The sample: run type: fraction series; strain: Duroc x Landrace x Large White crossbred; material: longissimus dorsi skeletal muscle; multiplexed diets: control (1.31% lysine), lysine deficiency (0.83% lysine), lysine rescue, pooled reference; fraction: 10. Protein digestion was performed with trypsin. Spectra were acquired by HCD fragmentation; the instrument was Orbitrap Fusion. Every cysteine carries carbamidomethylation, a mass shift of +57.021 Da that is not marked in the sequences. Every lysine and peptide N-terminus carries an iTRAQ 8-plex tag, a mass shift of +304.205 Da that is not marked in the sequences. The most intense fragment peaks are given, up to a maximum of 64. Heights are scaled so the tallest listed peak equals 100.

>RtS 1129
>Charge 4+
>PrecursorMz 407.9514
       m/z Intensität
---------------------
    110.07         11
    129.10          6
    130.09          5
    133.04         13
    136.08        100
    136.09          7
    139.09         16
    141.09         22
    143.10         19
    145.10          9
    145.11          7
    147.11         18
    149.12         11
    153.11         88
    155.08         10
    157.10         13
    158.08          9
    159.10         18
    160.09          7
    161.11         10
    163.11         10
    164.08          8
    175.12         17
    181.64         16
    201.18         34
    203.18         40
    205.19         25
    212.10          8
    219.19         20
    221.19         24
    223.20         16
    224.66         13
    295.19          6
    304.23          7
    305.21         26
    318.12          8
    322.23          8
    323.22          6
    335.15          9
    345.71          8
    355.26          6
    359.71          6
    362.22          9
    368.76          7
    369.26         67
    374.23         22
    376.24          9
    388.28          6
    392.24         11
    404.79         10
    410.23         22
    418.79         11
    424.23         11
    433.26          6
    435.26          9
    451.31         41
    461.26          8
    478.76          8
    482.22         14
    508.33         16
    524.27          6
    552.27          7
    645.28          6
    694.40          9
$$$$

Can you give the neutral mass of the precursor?
1627.776 Da, obtained as 4 × (m/z − 1.00728).

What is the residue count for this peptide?
Peptide length = 9 residues.

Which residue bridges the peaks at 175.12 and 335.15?
The distance between the peaks is 160.03, which fits the residue mass of cysteine (C) with carbamidomethylation, 160.03.

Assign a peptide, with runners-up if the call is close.
QREEHYFCR
Confidence: firm
Alternatives: none

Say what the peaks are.
110.07 Imm-H; 133.04 Imm-C(cam); 136.08 Imm-Y; 175.12 y1; 295.19 b2²⁺; 318.12 y2-NH3; 335.15 y2; 359.71 b3²⁺; 424.23 b4²⁺; 482.22 y3; 645.28 y4